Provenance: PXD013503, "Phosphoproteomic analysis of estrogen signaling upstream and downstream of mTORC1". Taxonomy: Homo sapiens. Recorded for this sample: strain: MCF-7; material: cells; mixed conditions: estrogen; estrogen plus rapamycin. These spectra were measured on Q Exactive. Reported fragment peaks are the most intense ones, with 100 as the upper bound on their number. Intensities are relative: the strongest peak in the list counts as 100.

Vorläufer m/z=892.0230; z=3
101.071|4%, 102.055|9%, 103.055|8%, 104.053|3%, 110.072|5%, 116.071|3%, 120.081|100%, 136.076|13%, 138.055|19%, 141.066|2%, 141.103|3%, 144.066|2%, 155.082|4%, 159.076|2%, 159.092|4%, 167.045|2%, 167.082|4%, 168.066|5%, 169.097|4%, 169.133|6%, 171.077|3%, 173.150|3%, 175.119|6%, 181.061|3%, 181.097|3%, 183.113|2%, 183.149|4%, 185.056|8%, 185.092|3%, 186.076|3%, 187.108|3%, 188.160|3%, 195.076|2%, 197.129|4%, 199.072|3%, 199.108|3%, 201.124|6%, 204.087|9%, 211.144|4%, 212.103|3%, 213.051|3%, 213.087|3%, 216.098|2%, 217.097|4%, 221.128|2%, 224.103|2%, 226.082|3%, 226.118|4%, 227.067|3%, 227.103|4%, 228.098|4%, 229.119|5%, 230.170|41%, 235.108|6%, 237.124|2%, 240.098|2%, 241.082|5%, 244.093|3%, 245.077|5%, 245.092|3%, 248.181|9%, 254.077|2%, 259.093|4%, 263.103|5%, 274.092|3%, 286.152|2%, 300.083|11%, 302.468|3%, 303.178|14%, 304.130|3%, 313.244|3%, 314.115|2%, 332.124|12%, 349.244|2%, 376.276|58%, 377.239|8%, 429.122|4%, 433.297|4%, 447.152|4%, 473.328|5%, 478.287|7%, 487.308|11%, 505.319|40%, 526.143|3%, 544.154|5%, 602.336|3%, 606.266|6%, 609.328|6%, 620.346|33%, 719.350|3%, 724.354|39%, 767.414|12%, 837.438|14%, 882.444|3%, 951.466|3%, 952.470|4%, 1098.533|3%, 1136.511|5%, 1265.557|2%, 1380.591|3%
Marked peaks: 376.276 -> y1 +K[TMT6plex], 505.319 -> y2 +E, 620.346 -> y3 +D, 767.414 -> y4 +F, 882.444 -> y5 +D, 377.239 -> b1 +[TMT6plex]-F, 478.287 -> b2 +T, 609.328 -> b3 +M, 724.354 -> b4 +D, 837.438 -> b5 +L, 952.470 -> b6 +D, 487.308 -> y2-H2O, 602.336 -> y3-H2O, 951.466 -> y6-H3PO4, 1098.533 -> y7-H3PO4, 1136.511 -> b8-H3PO4, 1265.557 -> b9-H3PO4, 1380.591 -> b10-H3PO4, 349.244 -> a1, 201.124 -> int DL-CO, 227.067 -> int DE-H2O, 229.119 -> int DL, 235.108 -> int DF-CO, 245.077 -> int DE, 263.103 -> int DF, 102.055 -> E immonium, 104.053 -> M immonium, 120.081 -> F immonium, 230.170 -> intact tag
Proposed peptides:
  [TMT6plex]-FTMDLDS[Phospho]DEDFS[Phospho]DFDEK[TMT6plex] (99%)
Mods: a TMT 6/10/11-plex tag on the N-terminus, phosphorylation on S7, phosphorylation on S12 and a TMT 6/10/11-plex tag on K17
Monoisotopic mass: 2673.0524 Da
Mass error: -2.0 ppm
Intensity explained: 59%
Backbone bonds with an ion: 11 of 16
Species: Homo sapiens
Neutral mass: 2673.047 Da
Order not fixed by the main ion series: S7-S12